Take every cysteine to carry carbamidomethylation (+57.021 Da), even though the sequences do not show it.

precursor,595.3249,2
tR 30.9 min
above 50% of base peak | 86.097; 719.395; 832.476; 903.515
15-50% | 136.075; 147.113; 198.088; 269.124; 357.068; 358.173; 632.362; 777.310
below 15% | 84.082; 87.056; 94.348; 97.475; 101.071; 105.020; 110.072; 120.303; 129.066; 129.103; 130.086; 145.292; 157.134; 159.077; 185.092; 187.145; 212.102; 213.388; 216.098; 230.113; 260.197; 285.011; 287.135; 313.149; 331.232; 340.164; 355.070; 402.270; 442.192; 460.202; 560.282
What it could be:
  GASAAISTEAAIK, probability 0.99
Modified residues: none
Chemical formula: C50H88N14O19
Theoretical neutral mass: 1188.6350 Da
Error: +0.2 ppm
Explained intensity: 74%
Bonds covered: 10 of 12
Neutral mass: 1188.635 Da
Order not fixed by the main ion series: G1-A2, T8-E9
Annotated peaks: 719.395 -> y7 | 903.515 -> y9 | 86.097 -> immonium L/I | 832.476 -> y8 | 269.124 -> b4-H2O | 632.362 -> y6 | 358.173 -> b5 | 198.088 -> b3-H2O | 147.113 -> y1 | 260.197 -> y2 | 340.164 -> b5-H2O | 101.071 -> a2 | 130.086 -> y1-NH3 | 402.270 -> y4 | 216.098 -> b3 | 287.135 -> b4 | 159.077 -> internal AS | 212.102 -> internal ASA-H2O | 129.066 -> b2 | 331.232 -> y3 | 129.103 -> y1-H2O | 230.113 -> internal ASA | 84.082 -> immonium K-NH3

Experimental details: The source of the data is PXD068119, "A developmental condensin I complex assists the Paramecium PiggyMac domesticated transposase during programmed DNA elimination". Source species: Paramecium tetraurelia. Proximity-labelled proteins separated in gel; plugs destained, reduced (DTT), alkylated (IAA), trypsin digested, ZipTip desalted; nano-LC C18 98-min gradient on Q Exactive Plus, positive mode, Top20 HCD DDA. Digestion of the proteins employed trypsin.